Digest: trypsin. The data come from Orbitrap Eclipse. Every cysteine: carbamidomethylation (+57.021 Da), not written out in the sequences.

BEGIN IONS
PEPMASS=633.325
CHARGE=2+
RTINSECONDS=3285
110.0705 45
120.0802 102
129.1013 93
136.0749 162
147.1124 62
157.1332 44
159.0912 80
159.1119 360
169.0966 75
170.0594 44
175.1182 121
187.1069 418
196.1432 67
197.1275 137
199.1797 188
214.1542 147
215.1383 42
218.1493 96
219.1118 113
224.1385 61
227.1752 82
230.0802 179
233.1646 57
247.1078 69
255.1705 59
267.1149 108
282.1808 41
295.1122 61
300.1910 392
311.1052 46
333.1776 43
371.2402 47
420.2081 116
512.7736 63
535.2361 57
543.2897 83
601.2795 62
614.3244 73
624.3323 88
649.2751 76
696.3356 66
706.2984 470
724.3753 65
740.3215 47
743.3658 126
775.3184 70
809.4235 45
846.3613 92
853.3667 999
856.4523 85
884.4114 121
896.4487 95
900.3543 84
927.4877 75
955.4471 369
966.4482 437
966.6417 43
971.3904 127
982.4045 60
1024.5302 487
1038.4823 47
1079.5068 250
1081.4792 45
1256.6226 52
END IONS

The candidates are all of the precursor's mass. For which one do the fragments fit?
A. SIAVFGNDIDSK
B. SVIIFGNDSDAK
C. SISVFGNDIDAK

B - SVIIFGNDSDAK. Matching the b and y ions to the spectrum gives 1 for A, 11 for B and 3 for C.

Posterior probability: 99%
Peak annotations:
120.08	immonium F
129.10	y1-H2O
147.11	y1
159.11	a2
169.10	b2-H2O
187.11	b2
199.18	internal II-CO
218.15	y2
227.18	internal II
282.18	b3-H2O
300.19	b3
333.18	y3
420.21	y4
535.24	y5
649.28	y6
706.30	y7
853.37	y8
966.45	y9